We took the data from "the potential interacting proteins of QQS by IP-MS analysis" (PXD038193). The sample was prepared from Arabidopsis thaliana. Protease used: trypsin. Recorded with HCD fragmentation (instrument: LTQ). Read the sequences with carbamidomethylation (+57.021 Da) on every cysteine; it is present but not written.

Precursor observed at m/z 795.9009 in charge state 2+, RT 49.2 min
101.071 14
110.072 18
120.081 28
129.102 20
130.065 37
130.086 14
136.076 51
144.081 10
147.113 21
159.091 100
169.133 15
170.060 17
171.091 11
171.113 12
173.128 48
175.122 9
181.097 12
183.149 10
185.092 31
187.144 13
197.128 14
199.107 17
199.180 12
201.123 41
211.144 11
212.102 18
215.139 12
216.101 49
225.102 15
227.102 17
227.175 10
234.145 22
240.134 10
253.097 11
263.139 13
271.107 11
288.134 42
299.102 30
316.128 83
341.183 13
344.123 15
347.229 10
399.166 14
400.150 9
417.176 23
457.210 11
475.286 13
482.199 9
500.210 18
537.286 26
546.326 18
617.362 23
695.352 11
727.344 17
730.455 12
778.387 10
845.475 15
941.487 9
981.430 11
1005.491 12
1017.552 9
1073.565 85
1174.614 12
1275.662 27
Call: WETTPMDIAAQISK, probability 90%
Elemental formula: C70H111N17O23S
Theoretical neutral mass: 1589.7759 Da
Precursor mass error: +7.1 ppm
Order not fixed by the main ion series: W1-E2, P5-M6, D7-I8
Fragment ions: 101.071 immonium Q, 129.102 y1-H2O+, 130.086 y1-NH3+, 147.113 y1+, 159.091 immonium W, 171.113 int(TP-CO), 173.128 int(IS-CO), 181.097 int(TP-H2O), 199.107 int(TP), 201.123 int(IS), 234.145 y2+, 288.134 a2+, 316.128 b2+, 347.229 y3+, 399.166 b3-H2O+, 417.176 b3+, 457.210 int(PMDI), 475.286 y4+, 500.210 b4-H2O+, 537.286 y10++, 546.326 y5+, 617.362 y6+, 845.475 y8+, 1073.565 y10+, 1174.614 y11+, 1275.662 y12+